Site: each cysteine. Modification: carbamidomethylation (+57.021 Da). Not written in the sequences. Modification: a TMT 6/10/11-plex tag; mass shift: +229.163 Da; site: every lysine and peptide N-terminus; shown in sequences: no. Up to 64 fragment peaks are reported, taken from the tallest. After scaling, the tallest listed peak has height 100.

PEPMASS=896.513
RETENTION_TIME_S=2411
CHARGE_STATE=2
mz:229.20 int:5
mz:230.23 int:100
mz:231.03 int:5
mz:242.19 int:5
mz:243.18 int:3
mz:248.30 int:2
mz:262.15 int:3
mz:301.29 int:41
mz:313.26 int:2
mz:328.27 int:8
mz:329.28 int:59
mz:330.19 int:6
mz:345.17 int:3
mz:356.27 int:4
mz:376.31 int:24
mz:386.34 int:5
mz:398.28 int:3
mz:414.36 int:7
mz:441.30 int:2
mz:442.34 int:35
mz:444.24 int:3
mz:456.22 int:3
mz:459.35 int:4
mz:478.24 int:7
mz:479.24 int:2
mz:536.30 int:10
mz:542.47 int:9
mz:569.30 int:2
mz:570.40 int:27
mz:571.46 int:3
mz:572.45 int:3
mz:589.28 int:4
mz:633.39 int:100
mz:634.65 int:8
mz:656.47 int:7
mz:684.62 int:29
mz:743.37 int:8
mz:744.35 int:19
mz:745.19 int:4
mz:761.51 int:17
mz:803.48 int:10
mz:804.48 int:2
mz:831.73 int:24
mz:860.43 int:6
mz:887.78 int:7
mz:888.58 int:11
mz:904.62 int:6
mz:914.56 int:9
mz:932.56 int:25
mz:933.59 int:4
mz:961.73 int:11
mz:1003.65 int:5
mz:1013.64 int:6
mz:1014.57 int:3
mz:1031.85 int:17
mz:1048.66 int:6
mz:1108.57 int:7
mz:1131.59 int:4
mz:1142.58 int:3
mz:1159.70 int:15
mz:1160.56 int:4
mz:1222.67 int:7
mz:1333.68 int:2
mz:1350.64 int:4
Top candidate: VLQNFTVQPCK, very high
Modifications: only the fixed ones
Monoisotopic mass: 1791.0119 Da
Explained intensity: 66%
Protein: Cytochrome P450 3A13 (Cyp3a13, Q64464)
Position in protein: 459-469
Precursor neutral mass: 1791.011 Da
Fragment assignments: y3 at 633.39 | b1 at 329.28 | a1 at 301.29 | b2 at 442.34 | b4 at 684.62 | b3 at 570.40 | b6 at 932.56 | y1 at 376.31 | y4-NH3 at 744.35 | y4 at 761.51 | b8 at 1159.70 | y6 at 961.73 | y2 at 536.30 | a5 at 803.48 | b6-H2O at 914.56 | a3 at 542.47 | y4-H2O at 743.37 | y8 at 1222.67 | a2 at 414.36 | y7 at 1108.57 | a4 at 656.47 | b7-H2O at 1013.64 | y5 at 860.43 | a6 at 904.62 | a7 at 1003.65 | y4-NH3 M+1 at 745.19 | b8 M+1 at 1160.56 | y9 at 1350.64 | b6 M+1 at 933.59 | b3 M+1 at 571.46 | b8-NH3 at 1142.58 | y9-NH3 at 1333.68

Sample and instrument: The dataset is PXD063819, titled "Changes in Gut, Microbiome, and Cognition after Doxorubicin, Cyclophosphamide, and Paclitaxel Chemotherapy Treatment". The analysed material came from Mus musculus. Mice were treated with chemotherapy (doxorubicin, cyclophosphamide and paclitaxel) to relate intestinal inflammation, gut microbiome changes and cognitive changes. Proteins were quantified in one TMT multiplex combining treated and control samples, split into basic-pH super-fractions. Digestion enzyme: trypsin. Which instrument? Orbitrap Eclipse. Low-resolution MS/MS; allow 0.5 m/z on fragment masses.